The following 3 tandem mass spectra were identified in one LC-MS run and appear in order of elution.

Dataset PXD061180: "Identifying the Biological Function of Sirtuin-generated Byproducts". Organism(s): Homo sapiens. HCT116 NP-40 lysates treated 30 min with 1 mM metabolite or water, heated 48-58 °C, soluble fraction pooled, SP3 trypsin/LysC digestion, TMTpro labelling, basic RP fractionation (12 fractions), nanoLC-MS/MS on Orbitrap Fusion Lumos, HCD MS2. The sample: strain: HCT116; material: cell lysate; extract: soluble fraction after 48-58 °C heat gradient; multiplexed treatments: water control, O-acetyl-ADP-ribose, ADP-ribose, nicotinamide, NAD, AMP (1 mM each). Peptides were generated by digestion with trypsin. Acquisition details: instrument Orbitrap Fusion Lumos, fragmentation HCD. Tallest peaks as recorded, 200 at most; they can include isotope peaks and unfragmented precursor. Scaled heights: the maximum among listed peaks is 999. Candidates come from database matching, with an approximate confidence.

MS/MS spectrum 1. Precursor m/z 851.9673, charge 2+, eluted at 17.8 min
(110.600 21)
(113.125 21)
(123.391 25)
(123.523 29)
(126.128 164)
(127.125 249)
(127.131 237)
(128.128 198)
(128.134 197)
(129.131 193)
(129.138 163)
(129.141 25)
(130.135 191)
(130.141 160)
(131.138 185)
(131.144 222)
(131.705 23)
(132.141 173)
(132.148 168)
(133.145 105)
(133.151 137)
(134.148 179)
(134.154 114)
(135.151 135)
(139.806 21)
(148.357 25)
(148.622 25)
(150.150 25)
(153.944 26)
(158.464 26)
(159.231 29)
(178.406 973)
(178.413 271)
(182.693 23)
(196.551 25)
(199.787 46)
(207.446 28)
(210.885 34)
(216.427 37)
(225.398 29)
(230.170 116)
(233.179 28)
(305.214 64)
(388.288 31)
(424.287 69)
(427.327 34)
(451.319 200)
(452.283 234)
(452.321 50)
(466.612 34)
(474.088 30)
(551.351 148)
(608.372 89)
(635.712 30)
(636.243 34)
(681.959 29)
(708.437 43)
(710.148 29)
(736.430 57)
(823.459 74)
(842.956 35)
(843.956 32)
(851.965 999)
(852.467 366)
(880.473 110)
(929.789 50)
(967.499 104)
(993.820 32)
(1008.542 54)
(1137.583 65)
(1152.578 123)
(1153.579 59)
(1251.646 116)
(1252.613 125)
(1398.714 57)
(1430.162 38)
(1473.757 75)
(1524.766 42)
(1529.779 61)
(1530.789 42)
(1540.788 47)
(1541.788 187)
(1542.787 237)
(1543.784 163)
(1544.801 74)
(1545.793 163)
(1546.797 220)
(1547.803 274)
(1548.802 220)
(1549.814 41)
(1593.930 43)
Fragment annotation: 451.32 y1; 967.50 y6; 1152.58 y8; 1251.65 y9; 452.28 b1; 551.35 b2; 608.37 b3; 736.43 b4; 823.46 b5; 1008.54 b7; 1137.58 b8; 1252.61 b9; 424.29 a1; 708.44 a4; 842.96 precursor-H2O++; 851.97 precursor++; 305.21 intact tag; 126.13 tag reporter; 127.13 tag reporter; 127.13 tag reporter; 128.13 tag reporter; 128.13 tag reporter; 129.13 tag reporter; 129.14 tag reporter; 129.14 tag reporter; 130.14 tag reporter; 130.14 tag reporter; 131.14 tag reporter; 131.14 tag reporter; 132.14 tag reporter; 132.15 tag reporter; 133.15 tag reporter; 133.15 tag reporter; 134.15 tag reporter; 134.15 tag reporter; 135.15 tag reporter; 452.32 y1 13C; 852.47 precursor++ 13C; 1153.58 y8 13C
Best candidate: (+304.21)-FVGQSGQEDK(+304.21)
Posterior probability: 0.99
Calculated monoisotopic mass: 1701.9183 Da; Precursor mass error: +1.0 ppm; Share of listed intensity explained: 59%; Bonds covered: 8 of 9; Source protein: ATP-dependent RNA helicase DDX54 (DDX54, Q8TDD1); Residues: 739-748; Measured neutral mass: 1701.920 Da

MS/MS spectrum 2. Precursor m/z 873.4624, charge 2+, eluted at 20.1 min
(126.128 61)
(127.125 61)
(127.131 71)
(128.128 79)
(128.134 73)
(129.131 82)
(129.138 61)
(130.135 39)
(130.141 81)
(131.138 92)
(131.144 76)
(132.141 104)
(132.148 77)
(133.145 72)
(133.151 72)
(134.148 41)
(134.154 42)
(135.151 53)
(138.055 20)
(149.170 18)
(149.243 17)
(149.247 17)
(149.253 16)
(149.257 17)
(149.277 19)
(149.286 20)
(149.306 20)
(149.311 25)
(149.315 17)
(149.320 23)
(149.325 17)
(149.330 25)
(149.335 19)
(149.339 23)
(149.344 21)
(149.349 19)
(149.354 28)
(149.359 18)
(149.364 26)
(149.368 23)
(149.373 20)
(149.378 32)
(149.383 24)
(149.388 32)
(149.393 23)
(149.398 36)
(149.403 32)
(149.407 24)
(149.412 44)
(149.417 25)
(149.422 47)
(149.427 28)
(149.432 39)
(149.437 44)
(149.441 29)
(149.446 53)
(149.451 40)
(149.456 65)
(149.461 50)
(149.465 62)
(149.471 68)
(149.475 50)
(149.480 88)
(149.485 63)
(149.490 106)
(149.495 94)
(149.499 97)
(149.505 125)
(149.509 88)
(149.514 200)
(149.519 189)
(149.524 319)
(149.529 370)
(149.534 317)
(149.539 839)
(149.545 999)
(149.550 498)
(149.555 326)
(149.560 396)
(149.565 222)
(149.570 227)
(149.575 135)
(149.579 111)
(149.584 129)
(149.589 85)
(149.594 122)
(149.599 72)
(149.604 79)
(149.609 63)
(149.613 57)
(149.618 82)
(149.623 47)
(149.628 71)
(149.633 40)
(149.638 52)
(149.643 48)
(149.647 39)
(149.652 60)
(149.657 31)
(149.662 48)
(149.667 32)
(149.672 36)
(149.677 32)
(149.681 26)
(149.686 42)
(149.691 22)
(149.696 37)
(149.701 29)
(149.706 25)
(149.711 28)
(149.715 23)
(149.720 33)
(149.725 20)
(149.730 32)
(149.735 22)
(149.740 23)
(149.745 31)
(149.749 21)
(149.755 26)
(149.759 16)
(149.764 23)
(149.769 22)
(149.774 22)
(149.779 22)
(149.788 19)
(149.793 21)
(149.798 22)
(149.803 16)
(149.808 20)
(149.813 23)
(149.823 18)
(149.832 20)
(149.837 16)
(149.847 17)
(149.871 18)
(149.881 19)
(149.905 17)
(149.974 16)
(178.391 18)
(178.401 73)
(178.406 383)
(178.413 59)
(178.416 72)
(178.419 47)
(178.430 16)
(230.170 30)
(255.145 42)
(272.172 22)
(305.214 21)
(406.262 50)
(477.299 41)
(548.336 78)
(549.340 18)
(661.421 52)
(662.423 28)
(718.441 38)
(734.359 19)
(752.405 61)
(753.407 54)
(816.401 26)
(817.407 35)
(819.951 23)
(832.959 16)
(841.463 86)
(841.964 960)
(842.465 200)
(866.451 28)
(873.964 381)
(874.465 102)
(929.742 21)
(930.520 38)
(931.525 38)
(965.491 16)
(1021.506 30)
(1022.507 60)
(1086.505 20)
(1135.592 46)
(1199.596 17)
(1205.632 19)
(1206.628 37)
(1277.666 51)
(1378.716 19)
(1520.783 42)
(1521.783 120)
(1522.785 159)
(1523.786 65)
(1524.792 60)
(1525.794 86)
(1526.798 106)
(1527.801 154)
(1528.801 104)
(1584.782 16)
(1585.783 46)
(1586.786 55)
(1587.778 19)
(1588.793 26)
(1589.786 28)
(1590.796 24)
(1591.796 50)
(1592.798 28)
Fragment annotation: 272.17 y2; 816.40 y8; 406.26 b1; 477.30 b2; 548.34 b3; 661.42 b4; 718.44 b5; 930.52 b7; 255.15 y2-NH3; 752.41 y8-CH4SO; 1021.51 y11-CH4SO; 1205.63 y13-CH4SO; 841.46 precursor-CH4SO++; 305.21 intact tag; 126.13 tag reporter; 127.13 tag reporter; 127.13 tag reporter; 128.13 tag reporter; 128.13 tag reporter; 129.13 tag reporter; 129.14 tag reporter; 130.14 tag reporter; 130.14 tag reporter; 131.14 tag reporter; 131.14 tag reporter; 132.14 tag reporter; 132.15 tag reporter; 133.15 tag reporter; 133.15 tag reporter; 134.15 tag reporter; 134.15 tag reporter; 135.15 tag reporter; 549.34 b3 13C; 662.42 b4 13C; 753.41 y8-CH4SO 13C; 931.53 b7 13C
Best candidate: (+304.21)-TAALGPDSM(+15.99)GGPVPR
Posterior probability: 0.90
Calculated monoisotopic mass: 1744.9103 Da; Precursor mass error: -0.0 ppm; Share of listed intensity explained: 13%; Bonds covered: 7 of 14; Source protein: Protein YIF1A (YIF1A, O95070); Residues: 251-265; Measured neutral mass: 1744.910 Da

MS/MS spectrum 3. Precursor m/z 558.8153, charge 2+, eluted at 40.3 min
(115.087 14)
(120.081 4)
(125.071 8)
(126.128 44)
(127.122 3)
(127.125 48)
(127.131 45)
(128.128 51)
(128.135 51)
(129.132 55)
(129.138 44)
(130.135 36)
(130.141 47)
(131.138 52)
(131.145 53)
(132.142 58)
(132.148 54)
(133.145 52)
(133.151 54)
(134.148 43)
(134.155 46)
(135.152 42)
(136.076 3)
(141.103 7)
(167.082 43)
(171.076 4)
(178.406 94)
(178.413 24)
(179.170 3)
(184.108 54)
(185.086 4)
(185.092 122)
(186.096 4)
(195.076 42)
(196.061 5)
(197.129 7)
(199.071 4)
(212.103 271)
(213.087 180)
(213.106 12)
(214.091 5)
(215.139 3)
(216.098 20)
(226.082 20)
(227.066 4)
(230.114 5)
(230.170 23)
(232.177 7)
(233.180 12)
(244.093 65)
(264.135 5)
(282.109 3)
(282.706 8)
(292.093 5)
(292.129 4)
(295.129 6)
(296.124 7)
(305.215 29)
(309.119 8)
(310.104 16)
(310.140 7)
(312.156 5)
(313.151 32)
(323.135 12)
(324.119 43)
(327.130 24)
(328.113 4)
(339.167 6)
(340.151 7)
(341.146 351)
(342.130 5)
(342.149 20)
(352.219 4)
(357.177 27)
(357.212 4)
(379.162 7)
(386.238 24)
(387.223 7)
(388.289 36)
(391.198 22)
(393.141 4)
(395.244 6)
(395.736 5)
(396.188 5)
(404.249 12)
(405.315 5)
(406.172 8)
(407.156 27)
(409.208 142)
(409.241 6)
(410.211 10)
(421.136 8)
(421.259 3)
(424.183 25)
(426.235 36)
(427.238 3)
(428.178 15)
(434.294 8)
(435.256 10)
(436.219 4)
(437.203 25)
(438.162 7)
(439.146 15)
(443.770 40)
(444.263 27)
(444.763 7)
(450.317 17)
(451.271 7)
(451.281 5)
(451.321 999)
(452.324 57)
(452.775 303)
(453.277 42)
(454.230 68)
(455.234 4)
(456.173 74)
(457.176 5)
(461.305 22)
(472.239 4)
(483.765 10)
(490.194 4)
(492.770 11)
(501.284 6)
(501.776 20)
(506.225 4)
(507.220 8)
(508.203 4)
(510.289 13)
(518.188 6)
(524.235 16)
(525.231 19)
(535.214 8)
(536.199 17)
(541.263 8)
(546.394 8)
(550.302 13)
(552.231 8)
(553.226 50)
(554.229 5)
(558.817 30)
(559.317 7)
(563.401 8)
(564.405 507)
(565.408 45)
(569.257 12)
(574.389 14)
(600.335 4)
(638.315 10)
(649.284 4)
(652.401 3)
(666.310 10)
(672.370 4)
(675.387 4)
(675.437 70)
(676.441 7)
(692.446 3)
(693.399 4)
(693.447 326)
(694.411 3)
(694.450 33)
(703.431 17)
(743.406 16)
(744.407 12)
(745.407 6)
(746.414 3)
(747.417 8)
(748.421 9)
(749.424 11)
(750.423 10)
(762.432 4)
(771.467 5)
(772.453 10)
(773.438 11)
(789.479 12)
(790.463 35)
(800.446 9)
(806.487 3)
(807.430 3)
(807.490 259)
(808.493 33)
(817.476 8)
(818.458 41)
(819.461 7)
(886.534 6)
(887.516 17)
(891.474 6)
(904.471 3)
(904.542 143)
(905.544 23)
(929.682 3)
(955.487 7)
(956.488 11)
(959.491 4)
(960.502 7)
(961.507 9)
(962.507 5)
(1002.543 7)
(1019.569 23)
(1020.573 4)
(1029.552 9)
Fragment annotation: 451.32 y1; 244.09 b3; 341.15 b4; 454.23 b5; 569.26 b6; 666.31 b7; 434.29 y1-NH3; 226.08 b3-H2O; 323.14 b4-H2O; 436.22 b5-H2O; 216.10 a3; 313.15 a4; 426.24 a5; 541.26 a6; 638.32 a7; 550.30 precursor-NH3++; 558.82 precursor++; 305.22 intact tag; 126.13 tag reporter; 127.12 tag reporter; 127.13 tag reporter; 127.13 tag reporter; 128.13 tag reporter; 128.14 tag reporter; 129.13 tag reporter; 129.14 tag reporter; 130.14 tag reporter; 130.14 tag reporter; 131.14 tag reporter; 131.15 tag reporter; 132.14 tag reporter; 132.15 tag reporter; 133.15 tag reporter; 133.15 tag reporter; 134.15 tag reporter; 134.16 tag reporter; 135.15 tag reporter; 342.15 b4 13C; 427.24 a5 13C; 452.32 y1 13C; 455.23 b5 13C; 559.32 precursor++ 13C
Best candidate: (+42.01)-GSGPIDPK(+304.21)
Posterior probability: 0.95
Calculated monoisotopic mass: 1115.6147 Da; Precursor mass error: +1.2 ppm; Share of listed intensity explained: 39%; Bonds covered: 5 of 7; Source protein: Serine/threonine-protein phosphatase 1 regulatory subunit 10 (PPP1R10, Q96QC0); Residues: 2-9; Measured neutral mass: 1115.616 Da